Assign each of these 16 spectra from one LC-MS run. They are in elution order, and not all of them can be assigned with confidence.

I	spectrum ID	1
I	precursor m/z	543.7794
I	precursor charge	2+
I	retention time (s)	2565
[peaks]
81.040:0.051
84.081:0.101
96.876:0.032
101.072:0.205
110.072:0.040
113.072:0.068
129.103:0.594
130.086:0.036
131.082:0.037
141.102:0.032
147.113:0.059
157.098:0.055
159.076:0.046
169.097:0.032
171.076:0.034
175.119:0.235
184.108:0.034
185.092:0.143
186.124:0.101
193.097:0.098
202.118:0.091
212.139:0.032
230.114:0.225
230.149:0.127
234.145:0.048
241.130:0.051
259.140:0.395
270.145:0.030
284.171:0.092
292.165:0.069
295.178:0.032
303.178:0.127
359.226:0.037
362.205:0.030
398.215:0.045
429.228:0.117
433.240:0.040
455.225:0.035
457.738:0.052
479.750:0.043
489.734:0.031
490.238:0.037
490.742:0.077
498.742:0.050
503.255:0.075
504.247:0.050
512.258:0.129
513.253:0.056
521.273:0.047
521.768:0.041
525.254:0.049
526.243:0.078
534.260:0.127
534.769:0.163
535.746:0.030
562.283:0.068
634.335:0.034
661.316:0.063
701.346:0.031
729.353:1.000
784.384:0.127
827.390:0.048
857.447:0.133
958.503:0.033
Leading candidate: [Carbamidomethyl]-ATKPEAEQR, 0.70
Interpreted peaks: 729.35 -> y6; 175.12 -> y1; 230.11 -> b2; 101.07 -> a1; 857.45 -> y7; 784.38 -> b7; 303.18 -> y2; 230.15 -> internal TK; 429.23 -> y7²⁺; 84.08 -> K-NH3 immonium; 202.12 -> a2; 503.26 -> y4; 479.75 -> y8²⁺; 958.50 -> y8; 212.14 -> internal TK-H2O

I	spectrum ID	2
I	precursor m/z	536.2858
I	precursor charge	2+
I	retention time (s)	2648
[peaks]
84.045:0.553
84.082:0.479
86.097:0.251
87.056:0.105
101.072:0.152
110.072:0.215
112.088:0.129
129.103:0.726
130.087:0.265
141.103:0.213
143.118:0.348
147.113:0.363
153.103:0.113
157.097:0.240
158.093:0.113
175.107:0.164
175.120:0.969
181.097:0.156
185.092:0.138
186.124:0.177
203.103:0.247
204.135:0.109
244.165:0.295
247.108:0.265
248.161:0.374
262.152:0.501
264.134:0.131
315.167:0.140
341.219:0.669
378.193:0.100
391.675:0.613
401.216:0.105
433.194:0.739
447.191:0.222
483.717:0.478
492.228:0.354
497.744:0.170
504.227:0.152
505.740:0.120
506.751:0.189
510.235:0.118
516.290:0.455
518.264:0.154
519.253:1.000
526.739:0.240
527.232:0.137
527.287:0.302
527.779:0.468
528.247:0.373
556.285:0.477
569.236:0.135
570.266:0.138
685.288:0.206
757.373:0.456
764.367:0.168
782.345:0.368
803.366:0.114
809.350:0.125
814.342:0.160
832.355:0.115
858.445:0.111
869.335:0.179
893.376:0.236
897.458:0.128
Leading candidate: [Carbamidomethyl]-RQVDQAAAR, 0.60
Interpreted peaks: 175.12 -> y1; 84.05 -> Q-NH3 immonium; 556.29 -> b4; 527.78 -> parent-NH3²⁺; 516.29 -> y5; 527.29 -> parent-H2O²⁺; 101.07 -> Q immonium; 112.09 -> R-NH3 immonium; 897.46 -> b8; 158.09 -> y1-NH3; 858.45 -> y8; 378.19 -> b6²⁺

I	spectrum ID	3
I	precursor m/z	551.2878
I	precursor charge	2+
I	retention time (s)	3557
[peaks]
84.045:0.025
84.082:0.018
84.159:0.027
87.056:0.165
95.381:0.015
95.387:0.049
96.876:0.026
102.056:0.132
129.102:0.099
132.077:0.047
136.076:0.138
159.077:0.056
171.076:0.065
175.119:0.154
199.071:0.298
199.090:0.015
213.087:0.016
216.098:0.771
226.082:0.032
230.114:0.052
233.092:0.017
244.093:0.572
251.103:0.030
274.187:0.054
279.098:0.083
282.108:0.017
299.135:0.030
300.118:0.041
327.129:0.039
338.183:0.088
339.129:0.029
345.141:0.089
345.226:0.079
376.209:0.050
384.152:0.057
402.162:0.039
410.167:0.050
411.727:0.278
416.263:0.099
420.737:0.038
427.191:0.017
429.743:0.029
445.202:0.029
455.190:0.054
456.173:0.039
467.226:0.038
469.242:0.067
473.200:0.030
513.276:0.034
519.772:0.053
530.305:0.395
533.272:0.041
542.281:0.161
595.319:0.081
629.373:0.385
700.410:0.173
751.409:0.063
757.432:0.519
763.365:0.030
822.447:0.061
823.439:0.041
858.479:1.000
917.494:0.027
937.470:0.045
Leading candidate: GE[Carbamidomethyl]TGAVNAAVR, 0.35; or [Carbamidomethyl]-GETGAVNAAVR, 0.30
Interpreted peaks for the first candidate: 858.48 -> y9; 216.10 -> a2; 244.09 -> b2; 757.43 -> y8; 530.31 -> y5; 629.37 -> y6; 700.41 -> y7; 87.06 -> N immonium; 542.28 -> parent-H2O²⁺; 175.12 -> y1; 416.26 -> y4; 345.14 -> b3; 345.23 -> y3; 384.15 -> b4-H2O; 159.08 -> internal TG; 274.19 -> y2; 455.19 -> b5-H2O; 230.11 -> internal TGA; 327.13 -> b3-H2O; 402.16 -> b4; 420.74 -> y9-H2O²⁺; 513.28 -> y5-NH3; 226.08 -> b2-H2O; 473.20 -> b5; 429.74 -> y9²⁺; 445.20 -> a5

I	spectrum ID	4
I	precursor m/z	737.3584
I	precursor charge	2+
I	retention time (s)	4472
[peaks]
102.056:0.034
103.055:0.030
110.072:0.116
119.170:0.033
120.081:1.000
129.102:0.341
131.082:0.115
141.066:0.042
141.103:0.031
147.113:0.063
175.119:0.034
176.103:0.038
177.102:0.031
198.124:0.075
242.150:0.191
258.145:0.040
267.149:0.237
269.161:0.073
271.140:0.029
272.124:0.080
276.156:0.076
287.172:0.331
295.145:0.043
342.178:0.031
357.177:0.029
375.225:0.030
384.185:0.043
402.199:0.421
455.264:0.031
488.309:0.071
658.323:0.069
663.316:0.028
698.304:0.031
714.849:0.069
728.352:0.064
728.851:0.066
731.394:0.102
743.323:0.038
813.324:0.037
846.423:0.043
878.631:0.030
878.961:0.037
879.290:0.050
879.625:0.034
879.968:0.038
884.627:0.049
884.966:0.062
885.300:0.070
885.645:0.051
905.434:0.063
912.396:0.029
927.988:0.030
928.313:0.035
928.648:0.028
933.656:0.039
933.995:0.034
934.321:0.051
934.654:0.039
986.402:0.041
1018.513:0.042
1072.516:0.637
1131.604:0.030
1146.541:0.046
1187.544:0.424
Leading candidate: [Carbamidomethyl]-TKDPEDGADLVEK, 0.70
Interpreted peaks: 1072.52 -> y10; 1187.54 -> y11; 402.20 -> b3; 129.10 -> y1-H2O; 287.17 -> b2; 131.08 -> a1; 731.39 -> y7; 276.16 -> y2; 269.16 -> b2-H2O; 488.31 -> y4; 658.32 -> y12²⁺; 728.85 -> parent-NH3²⁺; 728.35 -> parent-H2O²⁺; 147.11 -> y1; 384.19 -> b3-H2O; 846.42 -> y8; 986.40 -> b9; 258.15 -> y2-H2O; 743.32 -> b6; 102.06 -> E immonium; 375.23 -> y3; 357.18 -> internal GADL

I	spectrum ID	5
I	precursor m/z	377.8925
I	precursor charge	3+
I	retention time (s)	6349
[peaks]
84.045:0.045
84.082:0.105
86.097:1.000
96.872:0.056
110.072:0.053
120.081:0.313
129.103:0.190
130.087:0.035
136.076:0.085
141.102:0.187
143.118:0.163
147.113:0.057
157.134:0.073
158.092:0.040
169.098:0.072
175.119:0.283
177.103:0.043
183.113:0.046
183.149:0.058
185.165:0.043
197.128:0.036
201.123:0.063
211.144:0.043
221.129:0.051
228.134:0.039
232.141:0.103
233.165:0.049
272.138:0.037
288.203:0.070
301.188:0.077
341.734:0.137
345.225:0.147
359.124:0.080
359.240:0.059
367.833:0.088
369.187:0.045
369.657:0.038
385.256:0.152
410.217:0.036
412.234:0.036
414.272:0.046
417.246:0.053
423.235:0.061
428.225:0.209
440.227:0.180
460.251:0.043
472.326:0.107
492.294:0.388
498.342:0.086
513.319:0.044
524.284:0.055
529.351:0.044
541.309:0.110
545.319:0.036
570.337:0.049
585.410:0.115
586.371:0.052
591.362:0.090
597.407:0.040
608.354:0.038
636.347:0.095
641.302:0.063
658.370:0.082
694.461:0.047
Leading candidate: [Carbamidomethyl]-KNQLVFIGR, 0.35; or K[Carbamidomethyl]NQLVFIGR, 0.15
Interpreted peaks for the first candidate: 86.10 -> L/I immonium; 492.29 -> y4; 120.08 -> F immonium; 175.12 -> y1; 428.23 -> b3; 345.23 -> y3; 541.31 -> b4; 84.08 -> K-NH3 immonium; 232.14 -> y2; 591.36 -> y5; 524.28 -> b4-NH3; 84.05 -> Q-NH3 immonium; 513.32 -> a4; 158.09 -> y1-NH3; 410.22 -> b3-H2O

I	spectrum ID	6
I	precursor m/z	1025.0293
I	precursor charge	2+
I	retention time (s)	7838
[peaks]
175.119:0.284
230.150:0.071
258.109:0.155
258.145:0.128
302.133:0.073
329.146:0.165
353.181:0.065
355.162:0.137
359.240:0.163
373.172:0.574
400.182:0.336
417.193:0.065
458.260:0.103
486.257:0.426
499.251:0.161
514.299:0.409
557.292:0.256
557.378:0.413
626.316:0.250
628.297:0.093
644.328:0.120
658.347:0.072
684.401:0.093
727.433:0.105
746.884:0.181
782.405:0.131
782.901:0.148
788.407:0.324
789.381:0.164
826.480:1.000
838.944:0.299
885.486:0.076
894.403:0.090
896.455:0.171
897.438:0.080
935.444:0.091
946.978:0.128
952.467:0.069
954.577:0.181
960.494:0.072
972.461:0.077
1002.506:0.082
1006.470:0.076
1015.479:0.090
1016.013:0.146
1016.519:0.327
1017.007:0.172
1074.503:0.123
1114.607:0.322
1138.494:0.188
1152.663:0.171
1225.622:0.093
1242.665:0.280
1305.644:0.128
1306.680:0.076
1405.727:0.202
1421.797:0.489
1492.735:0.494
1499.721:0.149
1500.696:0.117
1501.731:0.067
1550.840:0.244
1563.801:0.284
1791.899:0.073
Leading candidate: [Carbamidomethyl]-VTDIASYQC[Carbamidomethyl]KPGDVVAIR, 0.85
Precursor mass error: +3.9 ppm
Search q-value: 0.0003
Interpreted peaks: 826.48 -> y8; 373.17 -> b3; 486.26 -> b4; 557.38 -> y5; 1016.52 -> parent-NH3²⁺; 1114.61 -> y10; 838.94 -> y15²⁺; 175.12 -> y1; 1563.80 -> y14; 1242.67 -> y11; 557.29 -> b5; 626.32 -> b6-H2O; 1405.73 -> y12; 954.58 -> y9; 746.88 -> y13²⁺; 896.46 -> y16²⁺; 789.38 -> b7-H2O; 359.24 -> y3; 782.90 -> y14²⁺ iso1; 1016.01 -> parent-H2O²⁺; 355.16 -> b3-H2O; 782.41 -> y14²⁺; 258.15 -> b2; 946.98 -> y17²⁺; 644.33 -> b6; 458.26 -> a4; 1225.62 -> y11-NH3; 935.44 -> b8; 1791.90 -> y16; 230.15 -> a2; 417.19 -> internal QC[Carbamidomethyl]K

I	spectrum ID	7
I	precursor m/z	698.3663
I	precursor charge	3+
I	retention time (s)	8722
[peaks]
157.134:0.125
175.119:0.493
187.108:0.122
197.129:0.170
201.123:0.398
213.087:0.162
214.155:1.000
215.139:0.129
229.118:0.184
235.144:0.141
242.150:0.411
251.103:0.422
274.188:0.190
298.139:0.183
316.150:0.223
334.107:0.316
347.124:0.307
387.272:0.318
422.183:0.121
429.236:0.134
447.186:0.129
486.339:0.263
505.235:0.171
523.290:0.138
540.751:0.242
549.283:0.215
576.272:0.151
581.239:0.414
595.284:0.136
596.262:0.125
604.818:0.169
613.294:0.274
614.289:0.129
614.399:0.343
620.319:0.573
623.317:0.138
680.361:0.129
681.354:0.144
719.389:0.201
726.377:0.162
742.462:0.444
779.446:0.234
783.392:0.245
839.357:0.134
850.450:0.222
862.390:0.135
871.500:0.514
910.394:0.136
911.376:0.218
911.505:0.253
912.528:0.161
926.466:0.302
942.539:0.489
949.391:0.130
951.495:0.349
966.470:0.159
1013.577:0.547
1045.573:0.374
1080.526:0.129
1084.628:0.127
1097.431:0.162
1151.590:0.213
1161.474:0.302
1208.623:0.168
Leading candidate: [Carbamidomethyl]-ALTDKEM[Oxidation]FAAAEQQVLVR, 0.70
Interpreted peaks: 214.16 -> a2; 1013.58 -> y9; 871.50 -> y7; 175.12 -> y1; 942.54 -> y8; 742.46 -> y6; 242.15 -> b2; 614.40 -> y5; 387.27 -> y3; 926.47 -> y16²⁺; 486.34 -> y4; 540.75 -> b9²⁺; 274.19 -> y2; 505.24 -> b8²⁺; 576.27 -> b10²⁺; 681.35 -> y12-NH3²⁺; 862.39 -> b7

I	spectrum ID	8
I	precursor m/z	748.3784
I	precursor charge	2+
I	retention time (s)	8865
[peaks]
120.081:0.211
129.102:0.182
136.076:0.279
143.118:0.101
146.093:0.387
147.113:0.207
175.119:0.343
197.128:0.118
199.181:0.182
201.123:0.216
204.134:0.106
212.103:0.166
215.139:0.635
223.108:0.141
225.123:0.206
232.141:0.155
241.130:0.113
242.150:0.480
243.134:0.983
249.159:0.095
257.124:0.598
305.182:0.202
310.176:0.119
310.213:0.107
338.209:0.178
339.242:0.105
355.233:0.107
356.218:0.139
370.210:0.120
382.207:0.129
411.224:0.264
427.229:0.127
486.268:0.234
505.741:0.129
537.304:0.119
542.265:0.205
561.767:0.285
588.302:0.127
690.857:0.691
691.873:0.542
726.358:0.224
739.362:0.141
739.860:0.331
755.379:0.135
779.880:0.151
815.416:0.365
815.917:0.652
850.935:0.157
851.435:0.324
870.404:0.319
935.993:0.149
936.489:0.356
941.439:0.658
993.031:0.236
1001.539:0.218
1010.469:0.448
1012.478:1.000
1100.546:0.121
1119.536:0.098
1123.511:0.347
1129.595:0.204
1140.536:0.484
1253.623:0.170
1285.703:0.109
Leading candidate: ELIQAADNVMTYK, 0.99
Precursor mass error: +2.3 ppm
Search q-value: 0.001
Cleavage: one end was not made by the enzyme
Interpreted peaks: 1012.48 -> y9; 243.13 -> b2; 941.44 -> y8; 215.14 -> a2; 1140.54 -> y10; 242.15 -> internal IQ; 1123.51 -> y10-NH3; 739.86 -> parent-NH3²⁺; 870.40 -> y7; 561.77 -> y10-H2O²⁺; 136.08 -> Y immonium; 411.22 -> y3; 147.11 -> y1; 225.12 -> b2-H2O; 542.27 -> y4; 129.10 -> y1-H2O; 338.21 -> b3-H2O; 1253.62 -> y11; 356.22 -> b3; 755.38 -> y6; 537.30 -> b5-H2O; 310.18 -> y2; 355.23 -> internal LIQ

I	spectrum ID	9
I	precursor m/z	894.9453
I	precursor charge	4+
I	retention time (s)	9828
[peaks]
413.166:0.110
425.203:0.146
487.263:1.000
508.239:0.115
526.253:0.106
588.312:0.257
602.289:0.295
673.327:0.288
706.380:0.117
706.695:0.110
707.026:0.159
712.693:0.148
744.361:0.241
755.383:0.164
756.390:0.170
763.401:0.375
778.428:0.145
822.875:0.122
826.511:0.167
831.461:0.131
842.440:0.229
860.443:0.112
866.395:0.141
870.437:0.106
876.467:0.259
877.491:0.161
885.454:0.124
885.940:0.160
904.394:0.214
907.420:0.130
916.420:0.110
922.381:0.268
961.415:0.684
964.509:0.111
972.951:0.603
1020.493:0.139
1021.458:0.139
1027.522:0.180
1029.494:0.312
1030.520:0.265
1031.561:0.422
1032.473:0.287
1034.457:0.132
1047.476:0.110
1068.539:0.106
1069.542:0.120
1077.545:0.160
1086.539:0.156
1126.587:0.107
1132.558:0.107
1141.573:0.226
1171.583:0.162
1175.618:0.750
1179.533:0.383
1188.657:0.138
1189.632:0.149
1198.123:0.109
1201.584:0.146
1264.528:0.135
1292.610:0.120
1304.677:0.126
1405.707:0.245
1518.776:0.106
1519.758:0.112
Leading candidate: QVTAFNQGKDPVKADLPDGATQLFAGC[Carbamidomethyl]AADPQSR as its M+3 isotope, 0.90
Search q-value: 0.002
Interpreted peaks: 487.26 -> y4; 961.42 -> y9; 1179.53 -> y11; 602.29 -> y5; 673.33 -> y6; 744.36 -> y7; 1141.57 -> b22²⁺; 904.39 -> y8; 1077.55 -> b21²⁺; 1292.61 -> y12; 1198.12 -> b23²⁺; 1132.56 -> b22-H2O²⁺; 1068.54 -> b21-H2O²⁺

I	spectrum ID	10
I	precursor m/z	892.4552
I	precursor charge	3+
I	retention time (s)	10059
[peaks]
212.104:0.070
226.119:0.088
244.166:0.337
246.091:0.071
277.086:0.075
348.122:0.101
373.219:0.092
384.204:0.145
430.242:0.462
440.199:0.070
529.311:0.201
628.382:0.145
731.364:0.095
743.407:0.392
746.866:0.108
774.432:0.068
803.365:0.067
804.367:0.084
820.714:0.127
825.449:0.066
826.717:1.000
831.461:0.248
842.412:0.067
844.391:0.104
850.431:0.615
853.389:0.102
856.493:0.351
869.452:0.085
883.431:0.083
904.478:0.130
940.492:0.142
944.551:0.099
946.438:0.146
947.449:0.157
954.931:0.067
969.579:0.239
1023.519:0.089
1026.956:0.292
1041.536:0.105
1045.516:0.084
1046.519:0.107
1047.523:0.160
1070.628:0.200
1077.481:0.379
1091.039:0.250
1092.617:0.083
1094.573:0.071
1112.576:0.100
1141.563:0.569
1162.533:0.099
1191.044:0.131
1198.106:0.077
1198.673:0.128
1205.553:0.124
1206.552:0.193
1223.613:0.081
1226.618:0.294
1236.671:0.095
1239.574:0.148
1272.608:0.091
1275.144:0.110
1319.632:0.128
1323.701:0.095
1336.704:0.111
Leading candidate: VFHPTSSLATAC[Carbamidomethyl]GM[Oxidation]QTLIDVVGPTR as its M+1 isotope, 0.99
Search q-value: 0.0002
Interpreted peaks: 430.24 -> y4; 743.41 -> y7; 856.49 -> y8; 969.58 -> y9; 529.31 -> y5; 1070.63 -> y10; 384.20 -> b3; 628.38 -> y6; 940.49 -> b9; 1198.67 -> y11; 1041.54 -> b10; 844.39 -> b16-H2O²⁺; 853.39 -> b16²⁺; 1112.58 -> b11; 373.22 -> y3; 1272.61 -> b12; 1023.52 -> b10-H2O; 869.45 -> b8; 1094.57 -> b11-H2O

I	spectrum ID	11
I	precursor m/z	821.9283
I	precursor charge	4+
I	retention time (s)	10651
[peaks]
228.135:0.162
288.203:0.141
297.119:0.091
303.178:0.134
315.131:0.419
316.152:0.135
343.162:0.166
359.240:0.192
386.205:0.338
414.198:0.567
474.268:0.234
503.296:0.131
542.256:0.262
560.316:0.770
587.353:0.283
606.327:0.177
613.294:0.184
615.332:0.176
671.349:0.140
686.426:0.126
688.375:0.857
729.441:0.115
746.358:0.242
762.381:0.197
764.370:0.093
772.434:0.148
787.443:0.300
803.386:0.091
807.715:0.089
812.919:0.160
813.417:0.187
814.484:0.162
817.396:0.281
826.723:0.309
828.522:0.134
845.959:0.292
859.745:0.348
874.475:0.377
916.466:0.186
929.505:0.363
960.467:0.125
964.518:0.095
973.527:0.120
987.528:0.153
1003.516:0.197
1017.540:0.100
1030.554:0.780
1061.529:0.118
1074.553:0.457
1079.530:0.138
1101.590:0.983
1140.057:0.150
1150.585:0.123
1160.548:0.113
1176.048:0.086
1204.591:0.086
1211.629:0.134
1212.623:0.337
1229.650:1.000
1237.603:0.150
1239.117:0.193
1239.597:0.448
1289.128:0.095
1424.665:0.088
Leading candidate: KSVITTVVGAADSASRFPSASDMESVQGSIQR as its M+3 isotope, 0.90
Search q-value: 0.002
Interpreted peaks: 688.38 -> y6; 560.32 -> y5; 1074.55 -> b22²⁺; 1239.60 -> b25-NH3²⁺; 315.13 -> internal GAAD; 874.48 -> y8; 386.21 -> internal QGSI; 787.44 -> y7; 845.96 -> b17²⁺; 1003.52 -> y9; 1239.12 -> b25-H2O²⁺; 606.33 -> b13-H2O²⁺; 615.33 -> b13²⁺; 343.16 -> internal PSAS; 228.14 -> internal VQ; 1140.06 -> b23²⁺; 772.43 -> b16²⁺; 671.35 -> y6-NH3; 316.15 -> internal ESV; 828.52 -> b8; 303.18 -> y2; 503.30 -> y4; 973.53 -> b20²⁺; 729.44 -> b7; 1289.13 -> b26-NH3²⁺; 964.52 -> b20-H2O²⁺; 803.39 -> b24³⁺; 1204.59 -> b24²⁺

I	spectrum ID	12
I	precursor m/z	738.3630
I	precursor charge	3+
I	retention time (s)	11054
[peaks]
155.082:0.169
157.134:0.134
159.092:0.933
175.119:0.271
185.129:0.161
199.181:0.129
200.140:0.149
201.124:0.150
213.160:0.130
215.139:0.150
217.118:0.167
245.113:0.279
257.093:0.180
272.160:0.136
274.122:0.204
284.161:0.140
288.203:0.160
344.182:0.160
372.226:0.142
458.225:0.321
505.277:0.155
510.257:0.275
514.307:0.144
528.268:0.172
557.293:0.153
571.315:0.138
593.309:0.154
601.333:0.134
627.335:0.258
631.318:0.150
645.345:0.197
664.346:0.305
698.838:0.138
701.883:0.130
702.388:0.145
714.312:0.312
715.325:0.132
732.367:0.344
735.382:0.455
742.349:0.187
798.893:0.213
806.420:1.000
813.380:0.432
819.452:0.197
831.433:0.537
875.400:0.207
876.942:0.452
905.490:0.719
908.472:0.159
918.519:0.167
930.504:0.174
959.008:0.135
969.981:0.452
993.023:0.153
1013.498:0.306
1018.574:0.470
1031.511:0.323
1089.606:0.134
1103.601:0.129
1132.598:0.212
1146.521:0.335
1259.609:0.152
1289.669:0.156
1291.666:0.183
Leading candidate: WSWGVISHLN[Deamidated]GVC[Carbamidomethyl]NSPELR as its M+1 isotope, 0.55
Interpreted peaks: 159.09 -> W immonium; 969.98 -> y17²⁺; 876.94 -> y16²⁺; 1146.52 -> y10; 1031.51 -> y9; 1013.50 -> y18²⁺; 175.12 -> y1; 798.89 -> y14²⁺; 875.40 -> y7; 274.12 -> b2; 742.35 -> y13²⁺; 288.20 -> y2; 1259.61 -> y11; 514.31 -> y4; 698.84 -> y12²⁺; 601.33 -> y5

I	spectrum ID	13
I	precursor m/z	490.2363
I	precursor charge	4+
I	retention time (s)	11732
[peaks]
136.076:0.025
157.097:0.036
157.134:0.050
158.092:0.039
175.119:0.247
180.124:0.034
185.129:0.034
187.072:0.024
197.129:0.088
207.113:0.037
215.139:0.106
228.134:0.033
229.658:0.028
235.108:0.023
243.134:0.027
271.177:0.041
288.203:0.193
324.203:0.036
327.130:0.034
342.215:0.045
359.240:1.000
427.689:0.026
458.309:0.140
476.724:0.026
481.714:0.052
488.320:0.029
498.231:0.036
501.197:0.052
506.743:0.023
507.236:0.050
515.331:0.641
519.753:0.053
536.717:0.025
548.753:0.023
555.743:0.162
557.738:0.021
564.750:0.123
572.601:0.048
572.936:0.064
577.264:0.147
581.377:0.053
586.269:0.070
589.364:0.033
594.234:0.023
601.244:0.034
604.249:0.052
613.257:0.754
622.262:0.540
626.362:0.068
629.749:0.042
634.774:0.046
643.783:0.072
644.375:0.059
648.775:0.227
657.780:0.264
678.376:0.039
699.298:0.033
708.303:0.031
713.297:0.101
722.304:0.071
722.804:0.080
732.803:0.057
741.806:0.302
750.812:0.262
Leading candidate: EIATAYNVLDDAEGVALR + a calcium ion in place of two protons (+37.947 Da) (site open), 0.40
Interpreted peaks: 359.24 -> y3; 515.33 -> y5; 175.12 -> y1; 288.20 -> y2; 458.31 -> y4; 215.14 -> a2; 626.36 -> y6-H2O; 644.38 -> y6; 342.22 -> y3-NH3; 271.18 -> y2-NH3; 158.09 -> y1-NH3; 180.12 -> y3²⁺; 228.13 -> internal GVA; 229.66 -> y4²⁺; 243.13 -> b2; 136.08 -> Y immonium; 548.75 -> y10²⁺

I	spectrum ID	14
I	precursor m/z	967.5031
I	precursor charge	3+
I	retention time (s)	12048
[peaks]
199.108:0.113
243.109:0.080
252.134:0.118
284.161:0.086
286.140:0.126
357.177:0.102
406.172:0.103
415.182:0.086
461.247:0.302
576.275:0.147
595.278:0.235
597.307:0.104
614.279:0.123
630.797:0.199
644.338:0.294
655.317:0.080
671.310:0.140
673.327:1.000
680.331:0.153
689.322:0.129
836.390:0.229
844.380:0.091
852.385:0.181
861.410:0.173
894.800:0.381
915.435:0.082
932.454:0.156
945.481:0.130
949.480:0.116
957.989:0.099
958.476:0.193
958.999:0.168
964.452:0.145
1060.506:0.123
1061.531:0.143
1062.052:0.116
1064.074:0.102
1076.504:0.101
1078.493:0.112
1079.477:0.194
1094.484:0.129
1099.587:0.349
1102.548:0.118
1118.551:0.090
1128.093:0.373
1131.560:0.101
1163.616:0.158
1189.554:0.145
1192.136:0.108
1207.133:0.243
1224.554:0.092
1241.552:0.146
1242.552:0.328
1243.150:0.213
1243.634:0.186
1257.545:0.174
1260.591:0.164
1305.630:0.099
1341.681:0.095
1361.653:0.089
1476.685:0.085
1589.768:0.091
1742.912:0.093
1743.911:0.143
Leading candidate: SEPTASAGPATLLIIDTETTGLDPEKDR as its M+2 isotope, 0.90
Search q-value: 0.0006
Interpreted peaks: 894.80 -> y26³⁺; 1128.09 -> y21²⁺; 1099.59 -> y20²⁺; 644.34 -> y5; 1207.13 -> y23²⁺; 630.80 -> y11²⁺; 1260.59 -> y11; 1163.62 -> y22²⁺; 286.14 -> a3; 357.18 -> internal PTAS; 1131.56 -> y10; 1341.68 -> y26²⁺; 1589.77 -> y14; 1361.65 -> y12; 415.18 -> b4; 1476.69 -> y13

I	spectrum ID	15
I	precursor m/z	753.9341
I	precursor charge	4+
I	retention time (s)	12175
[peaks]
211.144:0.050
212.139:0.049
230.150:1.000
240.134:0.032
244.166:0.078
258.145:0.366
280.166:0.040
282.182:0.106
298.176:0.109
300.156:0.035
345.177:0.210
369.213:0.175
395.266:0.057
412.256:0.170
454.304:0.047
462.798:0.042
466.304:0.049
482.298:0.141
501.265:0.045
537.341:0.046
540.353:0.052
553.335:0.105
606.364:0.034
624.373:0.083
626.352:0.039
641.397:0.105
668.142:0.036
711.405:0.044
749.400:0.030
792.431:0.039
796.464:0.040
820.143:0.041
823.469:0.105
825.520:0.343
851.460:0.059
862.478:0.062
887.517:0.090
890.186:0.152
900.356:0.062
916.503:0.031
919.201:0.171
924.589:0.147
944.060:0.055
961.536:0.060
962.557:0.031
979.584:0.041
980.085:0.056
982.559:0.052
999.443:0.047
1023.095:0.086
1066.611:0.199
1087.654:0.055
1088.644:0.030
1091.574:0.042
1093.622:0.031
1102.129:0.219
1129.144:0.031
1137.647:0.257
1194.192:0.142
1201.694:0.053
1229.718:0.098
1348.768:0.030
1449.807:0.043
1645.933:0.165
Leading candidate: [Carbamidomethyl]-TVSPLALAASSAIKPVTFNYVALTKPAPK, 0.55
Interpreted peaks: 230.15 -> a2; 258.15 -> b2; 825.52 -> y8; 1137.65 -> y22²⁺; 1102.13 -> y21²⁺; 345.18 -> b3; 1066.61 -> y20²⁺; 369.21 -> internal SPLA; 919.20 -> y27³⁺; 412.26 -> y4; 1645.93 -> y15; 890.19 -> y26³⁺; 924.59 -> y9; 1194.19 -> y23²⁺; 298.18 -> y3-NH3; 282.18 -> internal PLA; 641.40 -> y6; 823.47 -> y15²⁺; 1229.72 -> y24²⁺; 887.52 -> y16²⁺; 1023.10 -> y19²⁺; 624.37 -> y6-NH3; 244.17 -> y2; 395.27 -> internal PLAL; 980.09 -> y18²⁺ iso1; 944.06 -> y17²⁺; 1087.65 -> y10; 1201.69 -> y11; 540.35 -> y5; 211.14 -> internal PL; 466.30 -> internal PLALA; 537.34 -> internal PLALAA; 711.41 -> y20³⁺; 1449.81 -> y13; 462.80 -> y9²⁺; 820.14 -> y24³⁺; 979.58 -> y18²⁺; 796.46 -> y23³⁺; 626.35 -> b6; 240.13 -> b2-H2O; 1093.62 -> y21-NH3²⁺; 1129.14 -> y22-NH3²⁺; 1348.77 -> y12

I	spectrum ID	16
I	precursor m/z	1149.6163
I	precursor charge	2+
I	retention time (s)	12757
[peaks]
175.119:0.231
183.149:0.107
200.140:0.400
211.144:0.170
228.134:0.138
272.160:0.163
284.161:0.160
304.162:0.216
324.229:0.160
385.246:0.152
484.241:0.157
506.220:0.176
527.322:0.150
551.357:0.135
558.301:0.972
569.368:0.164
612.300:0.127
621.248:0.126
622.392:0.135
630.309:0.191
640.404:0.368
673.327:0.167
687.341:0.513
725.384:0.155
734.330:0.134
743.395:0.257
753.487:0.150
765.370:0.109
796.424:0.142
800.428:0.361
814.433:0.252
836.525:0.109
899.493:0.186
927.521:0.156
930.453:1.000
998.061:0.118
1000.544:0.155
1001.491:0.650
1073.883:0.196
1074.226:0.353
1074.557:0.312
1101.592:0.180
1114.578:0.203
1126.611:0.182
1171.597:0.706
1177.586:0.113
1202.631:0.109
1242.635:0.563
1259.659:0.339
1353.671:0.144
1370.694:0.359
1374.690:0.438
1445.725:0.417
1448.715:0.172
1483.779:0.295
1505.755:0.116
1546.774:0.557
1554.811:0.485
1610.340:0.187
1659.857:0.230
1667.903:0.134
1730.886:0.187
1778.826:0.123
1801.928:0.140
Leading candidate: SLETAQIALQAGLAPVLDSDER as its M+1 isotope, 0.90
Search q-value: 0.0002
Interpreted peaks: 930.45 -> y8; 1171.60 -> y11; 1001.49 -> y9; 1242.64 -> y12; 1554.81 -> y15; 1370.69 -> y13; 1483.78 -> y14; 743.40 -> b7; 814.43 -> b8; 175.12 -> y1; 304.16 -> y2; 1114.58 -> y10; 630.31 -> b6; 1126.61 -> b11; 506.22 -> y4; 484.24 -> b5-H2O; 927.52 -> b9; 725.38 -> b7-H2O; 1353.67 -> y13-NH3; 796.42 -> b8-H2O; 734.33 -> y6; 1667.90 -> y16; 612.30 -> b6-H2O; 621.25 -> y5

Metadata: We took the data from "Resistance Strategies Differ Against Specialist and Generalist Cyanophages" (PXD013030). Experimental condition: organism: Synechococcus; treatment: cyanophage infection. Proteolysis: trypsin. Fragmentation by HCD; spectra measured on Q Exactive.